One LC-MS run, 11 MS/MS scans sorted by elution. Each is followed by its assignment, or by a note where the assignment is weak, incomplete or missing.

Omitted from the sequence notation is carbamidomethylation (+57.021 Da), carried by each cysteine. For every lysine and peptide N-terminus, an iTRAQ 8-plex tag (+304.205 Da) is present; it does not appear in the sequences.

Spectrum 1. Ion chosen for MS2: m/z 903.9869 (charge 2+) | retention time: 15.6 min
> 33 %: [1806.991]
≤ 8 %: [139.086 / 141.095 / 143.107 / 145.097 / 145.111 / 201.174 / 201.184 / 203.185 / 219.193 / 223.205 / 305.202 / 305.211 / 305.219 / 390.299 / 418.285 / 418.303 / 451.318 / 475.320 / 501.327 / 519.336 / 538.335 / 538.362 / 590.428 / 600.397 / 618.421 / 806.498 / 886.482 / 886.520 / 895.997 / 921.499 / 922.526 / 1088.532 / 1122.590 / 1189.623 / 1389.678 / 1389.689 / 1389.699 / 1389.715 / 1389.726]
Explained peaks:
y1 +K: 451.32
y2 +S: 538.36
y5 +SNF: 886.48
y7 +SD: 1088.53
y8 +T: 1189.62
y10 +TV: 1389.72
b1 +I: 418.30
b2 +T: 519.34
b3 +V: 618.42
b5 +TS: 806.50
b6 +D: 921.50
b8 +SN: 1122.59
b2-H2O: 501.33
b3-H2O: 600.40
a1: 390.30
a3: 590.43
precursor: 1806.99
tag ion: 305.21
Sequence: ITVTSDSNFSK - very high, 99%
Modified residues: only the fixed ones | Chemical formula: C65[13C]14H131N19[15N]2O26 | Calculated monoisotopic mass: 1805.9985 Da | Neutral mass: 1805.959 Da

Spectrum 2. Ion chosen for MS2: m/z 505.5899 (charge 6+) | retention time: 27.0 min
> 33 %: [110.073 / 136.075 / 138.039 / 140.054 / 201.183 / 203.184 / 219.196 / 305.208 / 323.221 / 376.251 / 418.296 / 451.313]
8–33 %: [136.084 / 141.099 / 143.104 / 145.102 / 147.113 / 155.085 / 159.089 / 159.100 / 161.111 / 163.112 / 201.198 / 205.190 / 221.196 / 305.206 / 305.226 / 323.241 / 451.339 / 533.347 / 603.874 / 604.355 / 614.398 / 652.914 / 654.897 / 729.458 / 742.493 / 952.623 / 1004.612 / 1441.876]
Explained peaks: no ion series assigned
Sequence: not identified
Neutral mass: 3027.496 Da

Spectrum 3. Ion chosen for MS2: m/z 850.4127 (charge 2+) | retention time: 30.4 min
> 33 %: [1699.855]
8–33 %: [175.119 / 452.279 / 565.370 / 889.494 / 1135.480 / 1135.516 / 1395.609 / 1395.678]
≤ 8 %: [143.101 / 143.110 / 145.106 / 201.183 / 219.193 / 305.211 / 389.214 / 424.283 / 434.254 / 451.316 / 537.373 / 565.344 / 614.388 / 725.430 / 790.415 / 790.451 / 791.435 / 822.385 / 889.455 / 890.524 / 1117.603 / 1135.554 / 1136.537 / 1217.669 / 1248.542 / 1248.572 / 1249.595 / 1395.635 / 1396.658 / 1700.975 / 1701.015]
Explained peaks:
y1 +R: 175.12
y3 +VD: 389.21
y7: 822.39
y10 +PSE: 1135.52
y11 +L: 1248.57
b1 +F: 452.28
b2 +L: 565.37
a1: 424.28
a2: 537.37
precursor: 1699.86
tag ion: 305.21
y10 isotope: 1136.54
y11 isotope: 1249.60
Sequence: FLPSEFGNDVDR - high, 90%
Modified residues: only the fixed ones | Chemical formula: C69[13C]7H114N19[15N]O24 | Calculated monoisotopic mass: 1698.8520 Da | Neutral mass: 1698.811 Da

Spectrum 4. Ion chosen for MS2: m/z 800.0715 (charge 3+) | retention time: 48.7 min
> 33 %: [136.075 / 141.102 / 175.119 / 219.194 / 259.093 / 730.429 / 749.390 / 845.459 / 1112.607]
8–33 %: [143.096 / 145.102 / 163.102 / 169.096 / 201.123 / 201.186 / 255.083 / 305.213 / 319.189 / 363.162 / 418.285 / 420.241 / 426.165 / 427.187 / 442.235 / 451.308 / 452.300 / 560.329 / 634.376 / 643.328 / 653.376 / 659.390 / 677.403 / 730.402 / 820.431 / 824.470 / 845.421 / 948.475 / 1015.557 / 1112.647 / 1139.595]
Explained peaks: no ion series assigned
Sequence: no reliable match
Neutral mass: 2397.193 Da

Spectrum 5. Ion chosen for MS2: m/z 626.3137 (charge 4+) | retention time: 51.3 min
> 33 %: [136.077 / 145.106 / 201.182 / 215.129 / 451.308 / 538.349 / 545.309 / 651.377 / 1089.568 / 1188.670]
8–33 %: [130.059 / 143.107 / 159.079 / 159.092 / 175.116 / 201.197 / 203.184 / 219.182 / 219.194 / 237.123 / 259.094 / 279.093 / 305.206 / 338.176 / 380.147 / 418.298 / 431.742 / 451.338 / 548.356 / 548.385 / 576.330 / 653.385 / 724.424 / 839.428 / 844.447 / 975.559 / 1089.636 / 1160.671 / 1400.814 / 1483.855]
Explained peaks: no ion series assigned
Sequence: unassigned
Neutral mass: 2501.226 Da

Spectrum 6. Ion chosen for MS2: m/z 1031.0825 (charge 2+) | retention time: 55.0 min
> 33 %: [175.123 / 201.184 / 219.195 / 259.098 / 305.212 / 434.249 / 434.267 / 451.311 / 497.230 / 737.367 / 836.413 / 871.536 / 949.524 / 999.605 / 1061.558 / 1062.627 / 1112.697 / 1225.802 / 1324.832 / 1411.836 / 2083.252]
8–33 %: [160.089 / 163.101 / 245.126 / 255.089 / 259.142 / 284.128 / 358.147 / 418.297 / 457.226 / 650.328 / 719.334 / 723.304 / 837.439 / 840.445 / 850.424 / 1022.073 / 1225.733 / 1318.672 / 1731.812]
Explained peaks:
y1 +R: 175.12
y9: 871.54
y11 +GA: 999.61
y12 +L: 1112.70
y13 +L: 1225.73
y14 +V: 1324.83
y15 +S: 1411.84
b1 +E: 434.25
b3 +SE: 650.33
b4 +S: 737.37
b5 +V: 836.41
b6 +L: 949.52
b7 +L: 1062.63
y2-NH3: 259.14
b4-H2O: 719.33
precursor-H2O 2+: 1022.07
tag ion: 305.21
Sequence: ESESVLLGAAILGAVATR - high, 90%
Modified residues: only the fixed ones | Chemical formula: C83[13C]7H157N24[15N]O29 | Calculated monoisotopic mass: 2060.1784 Da | Neutral mass: 2060.150 Da

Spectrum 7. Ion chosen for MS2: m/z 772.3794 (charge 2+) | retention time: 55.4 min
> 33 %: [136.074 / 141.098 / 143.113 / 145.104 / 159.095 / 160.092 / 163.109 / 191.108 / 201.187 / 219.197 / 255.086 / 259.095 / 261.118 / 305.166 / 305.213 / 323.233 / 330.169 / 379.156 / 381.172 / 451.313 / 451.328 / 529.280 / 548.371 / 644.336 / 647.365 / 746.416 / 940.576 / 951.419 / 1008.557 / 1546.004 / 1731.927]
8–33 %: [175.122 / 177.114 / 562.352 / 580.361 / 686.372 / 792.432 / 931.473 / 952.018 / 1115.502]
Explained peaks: no ion series assigned
Sequence: no peptide assigned
Neutral mass: 1542.744 Da

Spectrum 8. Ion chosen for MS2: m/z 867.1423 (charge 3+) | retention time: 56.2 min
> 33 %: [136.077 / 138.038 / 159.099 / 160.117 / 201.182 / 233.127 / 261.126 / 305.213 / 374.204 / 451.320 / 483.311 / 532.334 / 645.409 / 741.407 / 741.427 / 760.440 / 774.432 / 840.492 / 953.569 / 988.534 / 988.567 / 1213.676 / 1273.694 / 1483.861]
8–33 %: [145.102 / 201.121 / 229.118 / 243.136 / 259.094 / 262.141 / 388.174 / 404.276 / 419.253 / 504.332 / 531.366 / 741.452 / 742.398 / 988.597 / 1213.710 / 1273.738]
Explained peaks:
y2 +SR: 262.14
y7: 741.43
y8 +V: 840.49
y9 +I: 953.57
y11 +PY: 1213.71
b1 +N: 419.25
b2 +L: 532.33
b3 +I: 645.41
b4 +D: 760.44
b6 +LD: 988.57
b9 +VAD: 1273.69
b11 +LP: 1483.86
a2: 504.33
int(ID-CO): 201.12
int(ID): 229.12
int(PY-CO): 233.13
int(PY): 261.13
int(LPY): 374.20
imm. Y: 136.08
tag ion: 305.21
Sequence: NLIDLDVADLPYIVPPIATSR - very high, 99%
Modified residues: only the fixed ones | Chemical formula: C112[13C]7H195N28[15N]O35 | Calculated monoisotopic mass: 2598.4576 Da | Neutral mass: 2598.405 Da

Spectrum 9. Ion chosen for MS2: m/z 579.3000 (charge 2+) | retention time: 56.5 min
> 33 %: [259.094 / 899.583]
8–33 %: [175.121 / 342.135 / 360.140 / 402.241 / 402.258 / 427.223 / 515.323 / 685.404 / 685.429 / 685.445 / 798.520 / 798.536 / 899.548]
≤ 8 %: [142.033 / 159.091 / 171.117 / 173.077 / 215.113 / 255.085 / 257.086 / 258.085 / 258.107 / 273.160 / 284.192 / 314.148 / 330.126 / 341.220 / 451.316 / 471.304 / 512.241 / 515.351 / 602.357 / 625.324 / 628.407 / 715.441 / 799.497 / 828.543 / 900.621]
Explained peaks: no ion series assigned
Sequence: no peptide assigned
Neutral mass: 1156.585 Da

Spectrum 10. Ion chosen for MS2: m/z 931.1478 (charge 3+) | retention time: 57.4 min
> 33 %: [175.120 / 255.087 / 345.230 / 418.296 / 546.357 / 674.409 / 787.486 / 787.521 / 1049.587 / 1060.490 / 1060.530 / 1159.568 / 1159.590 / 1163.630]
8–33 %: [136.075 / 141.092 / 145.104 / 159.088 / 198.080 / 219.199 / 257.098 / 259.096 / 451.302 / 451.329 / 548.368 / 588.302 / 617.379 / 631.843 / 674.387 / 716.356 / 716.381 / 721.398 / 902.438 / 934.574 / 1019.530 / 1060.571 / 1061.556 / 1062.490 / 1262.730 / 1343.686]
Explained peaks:
y1 +R: 175.12
y3 +GL: 345.23
y5 +QD: 588.30
y6 +Q: 716.38
y7 +W: 902.44
y9 +GT: 1060.53
y10 +V: 1159.59
y12 +AL: 1343.69
b1 +L: 418.30
b2 +Q: 546.36
b3 +A: 617.38
b4 +G: 674.41
b5 +L: 787.49
b6 +F: 934.57
b7 +D: 1049.59
b8 +N: 1163.63
b9 +V: 1262.73
Sequence: LQAGLFDNVGEALVGTWQQDGLR - very high, 99%
Modified residues: only the fixed ones | Chemical formula: C117[13C]7H195N34[15N]O38 | Calculated monoisotopic mass: 2790.4607 Da | Neutral mass: 2790.422 Da

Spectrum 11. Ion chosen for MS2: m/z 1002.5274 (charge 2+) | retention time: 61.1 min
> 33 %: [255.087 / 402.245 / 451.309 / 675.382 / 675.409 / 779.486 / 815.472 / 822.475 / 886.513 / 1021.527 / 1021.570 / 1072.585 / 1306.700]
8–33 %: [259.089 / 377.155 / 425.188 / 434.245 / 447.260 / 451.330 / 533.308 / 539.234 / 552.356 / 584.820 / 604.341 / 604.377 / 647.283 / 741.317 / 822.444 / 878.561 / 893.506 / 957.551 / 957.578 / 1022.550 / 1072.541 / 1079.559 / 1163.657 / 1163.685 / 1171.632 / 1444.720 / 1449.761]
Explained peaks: no ion series assigned
Sequence: none found
Neutral mass: 2003.040 Da

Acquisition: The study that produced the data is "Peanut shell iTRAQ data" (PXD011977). Sampled organism(s): Arachis hypogaea. The sample: run type: fraction series; material: shell; extract: high-pH reversed-phase peptide fraction; itraq channels: mixed treatment conditions. Digestion: trypsin. MS instrument: TripleTOF 5600.